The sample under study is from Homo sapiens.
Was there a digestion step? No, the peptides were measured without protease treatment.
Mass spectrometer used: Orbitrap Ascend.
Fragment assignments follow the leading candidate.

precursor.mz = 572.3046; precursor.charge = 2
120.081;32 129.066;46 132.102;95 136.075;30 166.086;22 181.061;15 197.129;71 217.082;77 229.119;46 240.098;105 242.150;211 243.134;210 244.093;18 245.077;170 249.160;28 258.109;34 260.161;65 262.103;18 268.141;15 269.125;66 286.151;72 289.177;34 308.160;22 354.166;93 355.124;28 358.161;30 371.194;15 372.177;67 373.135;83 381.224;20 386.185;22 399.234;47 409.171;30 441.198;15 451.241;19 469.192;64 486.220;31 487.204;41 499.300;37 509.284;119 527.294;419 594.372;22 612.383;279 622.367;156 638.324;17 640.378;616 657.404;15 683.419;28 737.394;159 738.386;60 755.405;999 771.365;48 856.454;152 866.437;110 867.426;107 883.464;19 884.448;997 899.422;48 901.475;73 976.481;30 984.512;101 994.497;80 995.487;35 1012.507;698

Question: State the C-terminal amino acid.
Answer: Leucine or isoleucine (L/I)

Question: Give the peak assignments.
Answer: 132.102 is y1+ +L, 260.161 is y2+ +Q, 286.151 is b2+ +ER, 399.234 is b3+ +L, 527.294 is b4+ +Q, 640.378 is b5+ +I, 755.405 is b6+ +D, 884.448 is b7+ +E, 1012.507 is b8+ +Q, 242.150 is y2-H2O+, 243.134 is y2-NH3+, 371.194 is y3-H2O+, 372.177 is y3-NH3+, 486.220 is y4-H2O+, 487.204 is y4-NH3+, 268.141 is b2-H2O+, 269.125 is b2-NH3+, 381.224 is b3-H2O+, 509.284 is b4-H2O+, 622.367 is b5-H2O+, 737.394 is b6-H2O+, 866.437 is b7-H2O+, 867.426 is b7-NH3+, 994.497 is b8-H2O+, 995.487 is b8-NH3+, 499.300 is a4+, 612.383 is a5+, 856.454 is a7+, 984.512 is a8+, 217.082 is int(DE-CO), 229.119 is int(ID), 240.098 is int(EQ-H2O), 245.077 is int(DE), 258.109 is int(EQ), 355.124 is int(DEQ-H2O), 358.161 is int(IDE), 373.135 is int(DEQ)

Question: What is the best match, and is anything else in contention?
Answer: ERLQIDEQL
Posterior probability: 0.99

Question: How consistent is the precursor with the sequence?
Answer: That is an error of +1.3 ppm, since the calculated m/z is 572.3039.